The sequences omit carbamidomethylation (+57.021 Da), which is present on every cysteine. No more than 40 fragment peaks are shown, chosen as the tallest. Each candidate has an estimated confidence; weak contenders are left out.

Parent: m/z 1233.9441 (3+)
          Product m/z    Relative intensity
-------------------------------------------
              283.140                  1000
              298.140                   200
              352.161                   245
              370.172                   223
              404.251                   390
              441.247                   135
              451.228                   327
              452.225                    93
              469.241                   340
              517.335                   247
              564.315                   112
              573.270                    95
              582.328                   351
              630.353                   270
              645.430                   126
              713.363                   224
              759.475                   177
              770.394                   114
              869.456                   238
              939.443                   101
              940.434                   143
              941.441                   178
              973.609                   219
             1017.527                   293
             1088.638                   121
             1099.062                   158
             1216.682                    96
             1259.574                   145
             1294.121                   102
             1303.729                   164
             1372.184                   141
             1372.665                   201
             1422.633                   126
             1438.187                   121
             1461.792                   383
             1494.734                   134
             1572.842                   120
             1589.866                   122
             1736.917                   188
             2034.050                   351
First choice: LMPGQSVIMGVGSMDYPAEFQGTSQDTLNKLGISK (prob. 90%)
Mods: none
Monoisotopic mass: 3698.7994 Da
Precursor error: +3.0 ppm
Backbone bonds with an ion: 16 of 34
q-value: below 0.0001
Species: Streptomyces peucetius
Order taken from the database: L1-V7, I8-M9, G10-V11, G12-D15, P17-E19, G22-T23, T27-L28, G32-K35
Annotated peaks:
404.251	y4
517.335	y5
645.430	y6
759.475	y7
973.609	y9
1088.638	y10
1216.682	y11
1303.729	y12
1461.792	y14
1589.866	y15
1736.917	y16
2034.050	y19
1017.527	y19^2
1099.062	y20^2
1294.121	y24^2
1372.184	y26^2
713.363	b7
1572.842	y15-17
283.140	int. PGQ
298.140	int. PAE
370.172	int. PGQS
469.241	int. PGQSV
573.270	int. PAEFQ
582.328	int. PGQSVI

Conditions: The biological material was derived from Streptomyces peucetius subsp. caesius. Enzyme used for proteolysis: trypsin. Precursors were fragmented using HCD; instrument: Q Exactive HF.